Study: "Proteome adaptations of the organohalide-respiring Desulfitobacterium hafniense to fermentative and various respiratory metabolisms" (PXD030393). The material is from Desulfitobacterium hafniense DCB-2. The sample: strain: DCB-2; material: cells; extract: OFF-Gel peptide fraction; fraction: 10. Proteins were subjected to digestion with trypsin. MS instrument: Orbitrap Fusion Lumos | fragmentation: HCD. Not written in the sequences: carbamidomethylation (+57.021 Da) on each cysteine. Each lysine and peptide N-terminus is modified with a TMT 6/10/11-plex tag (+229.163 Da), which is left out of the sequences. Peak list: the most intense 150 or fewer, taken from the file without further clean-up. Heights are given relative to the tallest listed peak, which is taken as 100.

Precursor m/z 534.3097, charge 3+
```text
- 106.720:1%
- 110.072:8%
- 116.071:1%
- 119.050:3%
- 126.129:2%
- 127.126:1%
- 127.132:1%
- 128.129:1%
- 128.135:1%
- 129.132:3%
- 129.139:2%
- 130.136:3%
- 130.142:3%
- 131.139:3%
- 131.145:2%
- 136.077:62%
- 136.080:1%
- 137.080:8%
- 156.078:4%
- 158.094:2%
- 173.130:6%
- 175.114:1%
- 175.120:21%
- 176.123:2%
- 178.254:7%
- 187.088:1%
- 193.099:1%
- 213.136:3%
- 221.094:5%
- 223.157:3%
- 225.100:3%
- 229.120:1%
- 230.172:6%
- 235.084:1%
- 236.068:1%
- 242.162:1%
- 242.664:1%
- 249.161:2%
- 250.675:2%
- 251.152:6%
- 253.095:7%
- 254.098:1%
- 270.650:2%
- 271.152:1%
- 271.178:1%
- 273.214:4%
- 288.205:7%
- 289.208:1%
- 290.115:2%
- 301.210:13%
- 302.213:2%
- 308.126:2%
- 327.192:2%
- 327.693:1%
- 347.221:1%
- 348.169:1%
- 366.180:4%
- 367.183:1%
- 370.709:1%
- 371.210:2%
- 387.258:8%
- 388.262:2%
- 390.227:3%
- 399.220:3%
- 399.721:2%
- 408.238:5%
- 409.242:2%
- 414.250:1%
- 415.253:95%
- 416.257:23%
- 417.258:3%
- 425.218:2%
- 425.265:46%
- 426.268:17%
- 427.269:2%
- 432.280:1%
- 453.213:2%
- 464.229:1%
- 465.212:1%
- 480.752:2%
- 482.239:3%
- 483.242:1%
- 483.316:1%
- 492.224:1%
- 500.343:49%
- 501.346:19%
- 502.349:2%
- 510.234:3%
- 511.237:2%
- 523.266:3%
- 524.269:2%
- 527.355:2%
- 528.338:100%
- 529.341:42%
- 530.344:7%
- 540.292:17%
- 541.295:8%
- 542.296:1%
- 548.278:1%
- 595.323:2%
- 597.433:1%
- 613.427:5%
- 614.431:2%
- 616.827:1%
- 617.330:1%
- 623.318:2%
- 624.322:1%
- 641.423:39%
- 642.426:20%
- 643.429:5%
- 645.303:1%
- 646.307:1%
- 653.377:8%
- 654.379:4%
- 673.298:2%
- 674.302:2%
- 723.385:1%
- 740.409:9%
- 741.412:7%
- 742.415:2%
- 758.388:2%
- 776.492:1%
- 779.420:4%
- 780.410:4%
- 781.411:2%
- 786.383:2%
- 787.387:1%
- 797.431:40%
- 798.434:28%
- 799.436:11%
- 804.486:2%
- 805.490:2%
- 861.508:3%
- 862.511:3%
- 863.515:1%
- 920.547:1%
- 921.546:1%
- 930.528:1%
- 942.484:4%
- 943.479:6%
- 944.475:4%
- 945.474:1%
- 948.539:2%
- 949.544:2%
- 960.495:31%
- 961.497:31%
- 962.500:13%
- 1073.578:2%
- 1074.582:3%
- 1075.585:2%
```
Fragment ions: 175.12: y1 +R; 288.21: y2 +L; 425.27: y3 +H; 213.14: y3^2; 540.29: y4 +D; 270.65: y4^2; 653.38: y5 +I; 327.19: y5^2; 740.41: y6 +S; 370.71: y6^2; 797.43: y7 +G; 399.22: y7^2; 960.50: y8 +Y; 480.75: y8^2; 1073.58: y9 +L; 301.21: b1 +A; 415.25: b2 +N; 528.34: b3 +I; 641.42: b4 +L; 804.49: b5 +Y; 861.51: b6 +G; 948.54: b7 +S; 158.09: y1-17; 271.18: y2-17; 408.24: y3-17; 523.27: y4-17; 723.39: y6-17; 779.42: y7-18; 780.41: y7-17; 942.48: y8-18; 930.53: b7-18; 273.21: a1; 387.26: a2; 500.34: a3; 613.43: a4; 776.49: a5; 920.55: a7; 193.10: internal YG-28; 221.09: internal YG; 223.16: internal HL-28; 225.10: internal DH-28; 229.12: internal ID; 251.15: internal HL; 253.10: internal DH; 290.12: internal YGS-18; 308.13: internal YGS; 366.18: internal IDH; 453.21: internal SIDH; 110.07: imm H; 136.08: imm Y; 230.17: tag ion; 126.13: reporter; 127.13: reporter; 127.13: reporter; 128.13: reporter; 128.14: reporter; 129.13: reporter; 129.14: reporter; 130.14: reporter; 130.14: reporter; 131.14: reporter; 131.15: reporter; 137.08: imm Y 13C; 176.12: y1 13C; 254.10: internal DH 13C; 271.15: y4^2 13C; 289.21: y2 13C; 302.21: b1 13C; 327.69: y5^2 13C; 367.18: internal IDH 13C; 388.26: a2 13C; 399.72: y7^2 13C; 409.24: y3-17 13C; 416.26: b2 13C; 417.26: b2 13C2; 426.27: y3 13C; 427.27: y3 13C2; 501.35: a3 13C; 502.35: a3 13C2; 524.27: y4-17 13C; 529.34: b3 13C; 530.34: b3 13C2; 541.30: y4 13C; 542.30: y4 13C2; 614.43: a4 13C; 642.43: b4 13C; 643.43: b4 13C2; 654.38: y5 13C; 741.41: y6 13C; 742.42: y6 13C2; 781.41: y7-17 13C; 798.43: y7 13C; 799.44: y7 13C2; 805.49: b5 13C; 862.51: b6 13C; 863.52: b6 13C2; 921.55: a7 13C; 949.54: b7 13C; 961.50: y8 13C; 962.50: y8 13C2; 1074.58: y9 13C; 1075.59: y9 13C2
Candidates:
1. ANILYGSIDHLR: 99%
Mods: only the fixed ones
Molecular formula: C69[13C]4H118N19[15N]O20
Matched intensity: 91%
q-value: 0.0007
Protein match: Methionine import ATP-binding protein MetN (metN, Q24QI5)
Protein positions: 291-302
Taxon: Desulfitobacterium hafniense
Precursor neutral mass: 1599.907 Da